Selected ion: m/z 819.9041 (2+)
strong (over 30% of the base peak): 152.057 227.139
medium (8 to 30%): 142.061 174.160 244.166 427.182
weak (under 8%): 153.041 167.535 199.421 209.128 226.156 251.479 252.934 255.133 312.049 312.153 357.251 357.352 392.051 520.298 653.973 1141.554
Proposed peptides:
- (+26)-DIGDASAYTQYALPK (40%)
Peak assignments:
y2-H2O 226.156
a2 227.139
y2 244.166
b2 255.133
b3 312.153
y3 357.251
b4 427.182

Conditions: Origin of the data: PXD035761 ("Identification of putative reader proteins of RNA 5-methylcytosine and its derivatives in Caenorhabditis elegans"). The sample material stems from Caenorhabditis elegans. Conditions of this sample: material: whole worm lysate, RNA bait pulldown; time: gravid adult; medium: NGM plates with E. coli HB101. Cleaved with trypsin. Spectra were acquired on Q Exactive. Multiply charged fragments may be listed at their singly charged m/z, since the data were charge-deconvoluted.